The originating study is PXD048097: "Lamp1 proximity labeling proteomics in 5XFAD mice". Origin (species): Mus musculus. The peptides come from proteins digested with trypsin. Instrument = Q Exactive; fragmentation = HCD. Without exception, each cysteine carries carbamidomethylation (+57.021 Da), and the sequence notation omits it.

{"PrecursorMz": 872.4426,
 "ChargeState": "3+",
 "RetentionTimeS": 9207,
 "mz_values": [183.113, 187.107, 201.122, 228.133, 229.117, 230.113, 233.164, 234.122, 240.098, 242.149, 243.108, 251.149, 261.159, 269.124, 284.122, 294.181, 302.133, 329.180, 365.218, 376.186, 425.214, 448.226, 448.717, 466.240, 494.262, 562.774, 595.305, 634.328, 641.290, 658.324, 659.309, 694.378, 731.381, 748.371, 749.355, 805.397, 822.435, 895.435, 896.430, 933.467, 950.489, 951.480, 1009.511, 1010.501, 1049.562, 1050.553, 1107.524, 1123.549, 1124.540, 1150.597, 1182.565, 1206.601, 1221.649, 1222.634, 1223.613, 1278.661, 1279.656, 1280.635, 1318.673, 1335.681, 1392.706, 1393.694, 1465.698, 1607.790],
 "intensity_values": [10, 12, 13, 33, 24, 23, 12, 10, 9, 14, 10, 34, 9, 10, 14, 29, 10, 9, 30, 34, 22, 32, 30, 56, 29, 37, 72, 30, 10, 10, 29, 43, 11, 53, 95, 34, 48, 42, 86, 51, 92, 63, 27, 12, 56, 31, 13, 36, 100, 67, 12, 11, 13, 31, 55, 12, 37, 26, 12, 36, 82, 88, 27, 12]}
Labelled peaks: y3++ (183.113), int(TV) (201.122), int(VQ) (228.133), int(LD) (229.117), int(GAT) (230.113), int(FL-CO) (233.164), int(GGGA) (243.108), b2+ (251.149), int(FL) (261.159), int(PAN(deam)) (284.122), y2+ (294.181), int(TEA) (302.133), int(TVQ) (329.180), y3+ (365.218), int(N(deam)FL) (376.186), b5-H2O+ (448.226), b9++ (448.717), b5+ (466.240), y4+ (494.262), b11++ (562.774), y5+ (595.305), b7+ (634.328), y6+ (694.378), b8+ (749.355), y7-NH3+ (805.397), y7+ (822.435), b9+ (896.430), y8-NH3+ (933.467), y8+ (950.489), b10+ (1009.511), y9+ (1049.562), b11-NH3+ (1107.524), b11+ (1124.540), y10+ (1150.597), y11+ (1221.649), b12+ (1223.613), y12+ (1278.661), b13+ (1280.635), y13-NH3+ (1318.673), y13+ (1335.681), y14+ (1392.706), b16+ (1465.698)
Candidate: LHGGTPAN(deam)FLDVGGGATVQQVTEAFK
Confidence in the match: 95%
Mods: deamidation on N8
Molecular formula: C116H179N31O38
Calculated mass: 2614.3027 Da
Matched intensity: 73%
Bond coverage: 20 of 25
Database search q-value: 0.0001
Protein match: Succinate--CoA ligase [ADP-forming] subunit beta, mitochondrial (Sucla2, Q9Z2I9)
Residues the ladder does not order: L1-H2, G3-T5, P6-A7, F25-K26